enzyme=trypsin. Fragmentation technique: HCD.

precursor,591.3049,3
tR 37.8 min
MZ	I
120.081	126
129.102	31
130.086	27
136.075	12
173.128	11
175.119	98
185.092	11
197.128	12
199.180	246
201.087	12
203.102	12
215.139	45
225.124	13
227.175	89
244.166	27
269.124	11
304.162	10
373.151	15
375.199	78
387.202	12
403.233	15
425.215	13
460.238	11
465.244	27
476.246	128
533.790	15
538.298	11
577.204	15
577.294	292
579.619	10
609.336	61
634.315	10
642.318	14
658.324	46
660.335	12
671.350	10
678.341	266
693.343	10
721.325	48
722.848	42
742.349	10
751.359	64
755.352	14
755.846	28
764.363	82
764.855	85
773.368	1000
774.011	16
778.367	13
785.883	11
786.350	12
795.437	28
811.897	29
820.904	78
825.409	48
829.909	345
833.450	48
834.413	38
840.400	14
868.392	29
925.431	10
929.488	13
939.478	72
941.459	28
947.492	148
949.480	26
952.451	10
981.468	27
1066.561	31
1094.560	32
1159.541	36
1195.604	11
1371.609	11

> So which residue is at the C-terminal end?
Arginine, i.e. R.

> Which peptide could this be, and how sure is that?
ILTERGYNFTTTAER [99%]

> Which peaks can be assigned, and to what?
y13 2+ 773.37, y14 2+ 829.91, y5 577.29, y6 678.34, a2 199.18, b8 947.49, y4 476.25, immonium F 120.08, y1 175.12, b2 227.18, y13-NH3 2+ 764.86, y13-H2O 2+ 764.36, y3 375.20, y14-H2O 2+ 820.90, y7 825.41, b7 833.45, y11 2+ 658.32, int(LT) 215.14, y12 2+ 722.85, y10 1159.54, b9 1094.56, a9 1066.56, b8-H2O 2+ 465.24, b8-H2O 929.49, int(AE) 201.09, y6-H2O 660.34, int(TT) 203.10, int(LT-H2O) 197.13, immonium Y 136.08, int(TT-H2O) 185.09, b10 1195.60, y2 304.16

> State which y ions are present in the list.
y1, y2, y3, y4, y5, y6, y7, y10, y11, y12, y13 and y14.

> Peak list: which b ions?
b2, b7, b8, b9 and b10.